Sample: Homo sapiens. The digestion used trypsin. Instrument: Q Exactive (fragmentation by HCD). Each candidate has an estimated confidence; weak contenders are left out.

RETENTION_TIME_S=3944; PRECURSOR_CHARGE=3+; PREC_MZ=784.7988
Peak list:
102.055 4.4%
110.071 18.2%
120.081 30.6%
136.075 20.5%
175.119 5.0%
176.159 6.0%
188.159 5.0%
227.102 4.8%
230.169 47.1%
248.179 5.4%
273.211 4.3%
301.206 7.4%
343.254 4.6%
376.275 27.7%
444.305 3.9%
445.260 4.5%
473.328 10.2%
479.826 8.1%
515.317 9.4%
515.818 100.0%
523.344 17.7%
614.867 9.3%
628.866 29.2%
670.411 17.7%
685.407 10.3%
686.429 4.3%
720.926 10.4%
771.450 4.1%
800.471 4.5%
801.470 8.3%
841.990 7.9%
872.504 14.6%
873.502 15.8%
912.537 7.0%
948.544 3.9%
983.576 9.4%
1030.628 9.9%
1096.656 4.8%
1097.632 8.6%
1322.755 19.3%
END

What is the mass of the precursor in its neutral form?
2351.375 Da [(m/z − 1.00728) × 3].

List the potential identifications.
[+229.1629]-AGSLK[+229.1629]DPEIAELFFK[+229.1629] [very strong]

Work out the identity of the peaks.
102.055: imm(E), 120.081: imm(F), 227.102: internal PE, 230.169: whole tag, 273.211: a(1), 301.206: b(1), 376.275: y(1), 445.260: b(3), 515.818: b(6)^2, 523.344: y(2), 628.866: b(8)^2, 670.411: y(3), 685.407: b(9)^2, 720.926: b(10)^2, 841.990: b(12)^2, 912.537: y(5), 983.576: y(6), 1030.628: b(6), 1096.656: y(7), 1322.755: y(9)

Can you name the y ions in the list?
y1, y2, y3, y5, y6, y7 and y9.

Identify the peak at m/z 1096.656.
m/z 1096.656 corresponds to y(7), i.e. the last 7 residues (IAELFFK), charge 1+.

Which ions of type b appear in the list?
b1, b3, b6, b8, b9, b10 and b12.